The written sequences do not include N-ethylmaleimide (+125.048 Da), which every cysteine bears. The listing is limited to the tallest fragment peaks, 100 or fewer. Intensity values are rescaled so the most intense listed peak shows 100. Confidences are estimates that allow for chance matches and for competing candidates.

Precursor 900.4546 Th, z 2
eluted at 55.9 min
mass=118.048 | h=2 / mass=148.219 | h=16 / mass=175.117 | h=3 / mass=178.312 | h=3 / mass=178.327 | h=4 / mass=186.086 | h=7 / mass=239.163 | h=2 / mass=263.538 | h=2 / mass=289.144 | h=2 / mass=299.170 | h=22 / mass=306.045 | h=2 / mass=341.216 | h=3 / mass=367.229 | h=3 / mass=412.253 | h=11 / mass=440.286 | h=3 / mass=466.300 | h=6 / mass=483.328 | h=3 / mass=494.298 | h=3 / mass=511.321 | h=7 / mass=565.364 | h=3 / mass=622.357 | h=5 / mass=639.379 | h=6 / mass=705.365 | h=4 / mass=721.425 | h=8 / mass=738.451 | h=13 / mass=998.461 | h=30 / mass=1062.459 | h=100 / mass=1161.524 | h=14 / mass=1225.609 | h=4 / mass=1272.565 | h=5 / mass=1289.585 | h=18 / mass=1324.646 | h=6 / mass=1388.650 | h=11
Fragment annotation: y1 +R = 175.117, y10 = 1062.459, y11 +V = 1161.524, y12 +Q = 1289.585, y13 +V = 1388.650, b2 +AN = 186.086, b3 +L = 299.170, b4 +L = 412.253, b5 +V = 511.321, b6 +Q = 639.379, b7 +V = 738.451, y10-CH4SO = 998.461, y12-NH3 = 1272.565, y13-CH4SO = 1324.646, b5-NH3 = 494.298, b6-NH3 = 622.357, b7-NH3 = 721.425, a5 = 483.328, internal-NLL = 341.216, internal-NLLV = 440.286
First choice: ANLLVQVPGGQNATM[Oxidation]DR, 0.90
Chemical formula: C74H126N24O26S
Monoisotopic mass: 1798.8996 Da
Error: -2.7 ppm
Intensity explained: 84%
Bonds covered: 7 of 16
Precursor neutral mass: 1798.895 Da

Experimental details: Species in the dataset: Yarrowia lipolytica and Rhodotorula toruloides. The sample: strain: IFO0880; material: cells; method: label-free data-dependent acquisition, Orbitrap Fusion Lumos. The proteins were cleaved with trypsin. Spectra were acquired by HCD fragmentation.